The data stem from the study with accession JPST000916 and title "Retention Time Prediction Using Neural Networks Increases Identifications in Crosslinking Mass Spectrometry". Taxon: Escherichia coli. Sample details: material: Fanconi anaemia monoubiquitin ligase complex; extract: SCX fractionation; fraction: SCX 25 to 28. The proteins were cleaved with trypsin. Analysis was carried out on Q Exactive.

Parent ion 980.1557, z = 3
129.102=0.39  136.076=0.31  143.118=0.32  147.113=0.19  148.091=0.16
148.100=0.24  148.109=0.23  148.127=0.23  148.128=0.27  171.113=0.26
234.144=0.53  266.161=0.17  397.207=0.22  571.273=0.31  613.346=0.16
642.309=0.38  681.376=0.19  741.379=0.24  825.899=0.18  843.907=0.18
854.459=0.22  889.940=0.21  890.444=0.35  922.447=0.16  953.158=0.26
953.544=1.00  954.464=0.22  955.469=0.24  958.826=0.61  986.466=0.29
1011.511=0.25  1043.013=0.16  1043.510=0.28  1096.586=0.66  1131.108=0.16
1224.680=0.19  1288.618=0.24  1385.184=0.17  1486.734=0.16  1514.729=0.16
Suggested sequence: GLEEDAEGLRAFAAM(+15.99)HKELIVASSYSK (secure)
Formula: C128H204N34O43S; Calculated mass: 2937.4542 Da; Error: -3.0 ppm; Backbone bonds with an ion: 13 of 26; Source protein: Aspartate aminotransferase (aspC, P00509); Species: Escherichia coli; Measured neutral mass: 2937.445 Da; Order not fixed by the main ion series: G1-L2, E3-F12, A13-M15
Peak assignments: 129.10 -> y1-H2O | 136.08 -> imm Y | 143.12 -> a2 | 147.11 -> y1 | 171.11 -> b2 | 234.14 -> y2 | 266.16 -> internal HK | 397.21 -> y3 | 571.27 -> y5 | 642.31 -> y6 | 681.38 -> y12++ | 741.38 -> y7 | 854.46 -> y8 | 958.83 -> precursor-CH4SO+++ | 986.47 -> b18++ | 1043.01 -> b19++ | 1043.51 -> b19++ iso1 | 1096.59 -> y10 | 1224.68 -> y11 | 1288.62 -> b12